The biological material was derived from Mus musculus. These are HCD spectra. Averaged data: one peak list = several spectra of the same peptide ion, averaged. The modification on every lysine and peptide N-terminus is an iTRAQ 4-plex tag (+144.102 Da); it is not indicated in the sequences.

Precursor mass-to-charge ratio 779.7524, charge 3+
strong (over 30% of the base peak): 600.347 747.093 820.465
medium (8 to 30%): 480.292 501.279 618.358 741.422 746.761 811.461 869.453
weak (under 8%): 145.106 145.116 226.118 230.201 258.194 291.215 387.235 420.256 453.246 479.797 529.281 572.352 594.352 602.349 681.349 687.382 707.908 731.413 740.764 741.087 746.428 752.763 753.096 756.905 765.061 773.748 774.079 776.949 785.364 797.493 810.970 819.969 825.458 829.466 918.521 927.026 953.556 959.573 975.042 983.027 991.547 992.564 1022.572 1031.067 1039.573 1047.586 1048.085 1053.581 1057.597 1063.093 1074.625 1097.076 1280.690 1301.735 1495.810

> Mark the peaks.
whole tag	145.106
int PQ	226.118
a1	230.201
b1	258.194
y1	291.215
b2	387.235
y2	420.256
int PQLN	453.246
y6-H3PO4++	480.292
b3	501.279
y6++	529.281
a4	572.352
y8-H3PO4++	594.352
b4	600.347
y4	618.358
int PQLNLD	681.349
y5-H3PO4	687.382
y10-H3PO4++	707.908
prec-H3PO4+++	747.093
y10++	756.905
prec-H2O+++	773.748
prec-NH3+++	774.079
b11++	776.949
y5	785.364
b12-H3PO4++	811.461
y12-H3PO4++	820.465
b6	825.458
y12++	869.453
y14-H3PO4++	927.026
y6-H3PO4	959.573
b15-H3PO4++	975.042
y15-H3PO4++	991.547
b10	1280.690
y9-H3PO4	1301.735

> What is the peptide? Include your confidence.
LENVPQLNLDKS(ph)PTEK (confidence 0.99)